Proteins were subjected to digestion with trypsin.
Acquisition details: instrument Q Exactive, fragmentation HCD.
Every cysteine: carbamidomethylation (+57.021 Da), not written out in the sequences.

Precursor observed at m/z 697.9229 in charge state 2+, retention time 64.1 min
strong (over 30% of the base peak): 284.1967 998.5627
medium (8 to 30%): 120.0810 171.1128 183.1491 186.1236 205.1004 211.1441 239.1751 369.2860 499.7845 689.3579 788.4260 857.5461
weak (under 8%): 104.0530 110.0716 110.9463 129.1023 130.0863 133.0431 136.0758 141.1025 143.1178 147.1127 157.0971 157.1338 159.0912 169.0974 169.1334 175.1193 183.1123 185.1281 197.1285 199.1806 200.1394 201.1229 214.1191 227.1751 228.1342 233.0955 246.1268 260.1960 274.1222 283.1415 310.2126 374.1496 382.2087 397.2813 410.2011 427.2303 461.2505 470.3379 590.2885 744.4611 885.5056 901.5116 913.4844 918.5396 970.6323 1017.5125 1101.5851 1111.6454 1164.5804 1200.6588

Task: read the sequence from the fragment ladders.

For precursor m/z 697.9229 and charge 2+: neutral mass 1393.831 Da.

Stepping through the y ions from the C-terminus, beginning from water plus a proton (19.018):
y1 175.1193: +156.1015 = R
y 461.2505: +286.1312 = unidentified residues
y 590.2885: +129.0380 = E
y 689.3579: +99.0694 = V
y 788.4260: +99.0681 = V
y 901.5116: +113.0856 = L/I
y 998.5627: +97.0511 = P
y 1111.6454: +113.0827 = L/I
From the last y ion to the whole peptide (MH+): 283.19 = unidentified residues

Beginning at a proton (1.007), read the b ions from the N-terminus:
b2 171.1128: +170.1055 = a gap that may be A + V, or G + L/I (this step gives no order)
b3 284.1967: +113.0839 = L/I
b4 397.2813: +113.0846 = L/I

Combined: (170.1055 Da)LLPLVVE(286.1312 Da)R. These steps give only the mass of each gap. Leu and Ile weigh the same, so both are written L.

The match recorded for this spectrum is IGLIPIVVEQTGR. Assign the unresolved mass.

IG weighs 170.106, for the gap of 170.1055.
QTG weighs 286.128, for the gap of 286.1312.
The whole peptide comes to 1393.829 Da, against 1393.831 measured.

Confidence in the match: 99%
Fragment matches:
mz,ion
175.1193,y1
461.2505,y4
590.2885,y5
689.3579,y6
788.4260,y7
901.5116,y8
998.5627,y9
499.7845,y9²⁺
1111.6454,y10
171.1128,b2
284.1967,b3
397.2813,b4
143.1178,a2
369.2860,a4
183.1491,internal-IP-CO
199.1806,internal-LI-CO
211.1441,internal-IP
227.1751,internal-LI
310.2126,internal-PIV